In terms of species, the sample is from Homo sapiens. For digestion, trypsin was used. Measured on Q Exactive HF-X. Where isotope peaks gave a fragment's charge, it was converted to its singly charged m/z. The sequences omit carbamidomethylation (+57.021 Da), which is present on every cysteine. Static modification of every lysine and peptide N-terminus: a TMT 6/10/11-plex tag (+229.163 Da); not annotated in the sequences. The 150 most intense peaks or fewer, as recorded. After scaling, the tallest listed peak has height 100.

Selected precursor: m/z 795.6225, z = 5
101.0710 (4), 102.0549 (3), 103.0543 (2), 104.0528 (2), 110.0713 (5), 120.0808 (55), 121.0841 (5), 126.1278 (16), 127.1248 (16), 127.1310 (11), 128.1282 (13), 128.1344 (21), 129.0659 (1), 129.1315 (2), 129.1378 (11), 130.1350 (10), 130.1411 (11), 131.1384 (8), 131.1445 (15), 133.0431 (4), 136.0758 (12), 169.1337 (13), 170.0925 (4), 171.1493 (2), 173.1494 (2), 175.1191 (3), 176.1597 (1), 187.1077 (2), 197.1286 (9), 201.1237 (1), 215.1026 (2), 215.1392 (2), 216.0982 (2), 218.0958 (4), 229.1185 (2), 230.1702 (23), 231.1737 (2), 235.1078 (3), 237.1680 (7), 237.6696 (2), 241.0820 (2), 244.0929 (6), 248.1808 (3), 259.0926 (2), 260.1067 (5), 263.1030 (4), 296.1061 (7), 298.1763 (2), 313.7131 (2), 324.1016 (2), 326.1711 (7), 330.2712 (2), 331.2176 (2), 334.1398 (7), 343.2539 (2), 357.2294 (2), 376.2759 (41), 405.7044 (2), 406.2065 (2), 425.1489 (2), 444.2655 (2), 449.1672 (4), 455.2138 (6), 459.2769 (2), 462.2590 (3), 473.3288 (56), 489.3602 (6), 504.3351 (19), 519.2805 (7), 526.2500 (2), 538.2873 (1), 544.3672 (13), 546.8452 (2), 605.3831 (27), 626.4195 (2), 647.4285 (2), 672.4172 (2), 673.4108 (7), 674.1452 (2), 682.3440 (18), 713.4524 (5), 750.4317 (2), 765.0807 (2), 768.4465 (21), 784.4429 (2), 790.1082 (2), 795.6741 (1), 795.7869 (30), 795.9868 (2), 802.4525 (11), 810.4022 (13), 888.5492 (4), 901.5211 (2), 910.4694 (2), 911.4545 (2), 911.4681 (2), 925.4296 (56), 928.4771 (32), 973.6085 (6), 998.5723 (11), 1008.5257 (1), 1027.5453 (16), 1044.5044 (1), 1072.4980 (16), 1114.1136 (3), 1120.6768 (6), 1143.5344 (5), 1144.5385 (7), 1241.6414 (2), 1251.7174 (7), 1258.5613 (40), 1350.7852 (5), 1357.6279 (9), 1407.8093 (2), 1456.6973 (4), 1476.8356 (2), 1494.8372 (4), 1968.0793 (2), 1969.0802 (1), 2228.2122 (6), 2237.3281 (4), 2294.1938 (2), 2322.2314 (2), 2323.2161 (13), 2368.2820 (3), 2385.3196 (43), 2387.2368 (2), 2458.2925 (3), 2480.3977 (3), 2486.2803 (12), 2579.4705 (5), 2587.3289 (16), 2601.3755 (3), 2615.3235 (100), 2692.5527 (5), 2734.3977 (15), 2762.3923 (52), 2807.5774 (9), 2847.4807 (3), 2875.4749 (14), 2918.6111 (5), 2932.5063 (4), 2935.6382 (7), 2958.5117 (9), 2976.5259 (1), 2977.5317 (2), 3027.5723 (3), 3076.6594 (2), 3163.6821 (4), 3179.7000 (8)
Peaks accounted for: 376.28 -> y1 | 473.33 -> y2 | 237.17 -> y2++ | 544.37 -> y3 | 673.41 -> y4 | 802.45 -> y5 | 901.52 -> y6 | 998.57 -> y7 | 444.27 -> b2 | 973.61 -> b5 | 1120.68 -> b6 | 1251.72 -> b7 | 1350.79 -> b8 | 1407.81 -> b9 | 1494.84 -> b10 | 1968.08 -> b14 | 2323.22 -> b17 | 2486.28 -> b18 | 2615.32 -> b19 | 2762.39 -> b20 | 2875.47 -> b21 | 2976.53 -> b22 | 784.44 -> y5-H2O | 1476.84 -> b10-H2O | 2958.51 -> b22-H2O | 2458.29 -> a18 | 2587.33 -> a19 | 2734.40 -> a20 | 2847.48 -> a21 | 169.13 -> int. PV-CO | 197.13 -> int. PV | 201.12 -> int. VE-CO | 215.14 -> int. LT | 229.12 -> int. VE | 241.08 -> int. EE-H2O | 259.09 -> int. EE | 298.18 -> int. TPV | 326.17 -> int. PVE | 455.21 -> int. PVEE | 526.25 -> int. PVEEA | 102.05 -> immonium E | 104.05 -> immonium M | 120.08 -> immonium F | 136.08 -> immonium Y | 230.17 -> cleaved tag | 126.13 -> reporter ion | 127.12 -> reporter ion | 127.13 -> reporter ion | 128.13 -> reporter ion | 128.13 -> reporter ion | 129.13 -> reporter ion | 129.14 -> reporter ion | 130.14 -> reporter ion | 130.14 -> reporter ion | 131.14 -> reporter ion | 131.14 -> reporter ion | 121.08 -> immonium F 13C | 231.17 -> cleaved tag 13C | 237.67 -> y2++ 13C | 1969.08 -> b14 13C | 2977.53 -> b22 13C
Hits:
1. VDKATFMVGSYGPRPEEYEFLTPVEEAPK, confident
Chemical formula: C174[13C]12H284N37[15N]3O53S; Theoretical neutral mass: 3973.0792 Da; Intensity explained: 55%; Cleavages seen: 20 of 28; Taxon: Homo sapiens